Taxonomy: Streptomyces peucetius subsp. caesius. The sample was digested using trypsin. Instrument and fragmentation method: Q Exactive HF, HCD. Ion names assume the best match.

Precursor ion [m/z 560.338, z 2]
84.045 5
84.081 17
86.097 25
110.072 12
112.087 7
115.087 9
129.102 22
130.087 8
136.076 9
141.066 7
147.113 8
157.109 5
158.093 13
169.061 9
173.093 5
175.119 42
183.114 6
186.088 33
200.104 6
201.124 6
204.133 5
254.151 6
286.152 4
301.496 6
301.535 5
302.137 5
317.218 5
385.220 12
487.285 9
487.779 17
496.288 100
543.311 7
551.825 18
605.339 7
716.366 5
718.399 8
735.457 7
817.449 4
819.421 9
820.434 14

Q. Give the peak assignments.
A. y1 +K = 147.11 | y6 = 735.46 | b3 +RLD = 385.22 | b6 +AYV = 718.40 | b7 +V = 817.45 | b8++ +R = 487.29 | y1-H2O = 129.10 | y1-NH3 = 130.09 | parent-NH3++ = 551.83 | imm. K-NH3 = 84.08 | imm. L/I = 86.10 | imm. R-NH3 = 112.09 | imm. Y = 136.08

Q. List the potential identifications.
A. RLDAYVVRK (98%)

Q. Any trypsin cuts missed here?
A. The count is 2, after R1 and R8.

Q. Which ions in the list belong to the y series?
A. y1 and y6.

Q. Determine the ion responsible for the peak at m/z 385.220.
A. The signal at m/z 385.220 is annotated b3: the first 3 residues (RLD), charge 1+.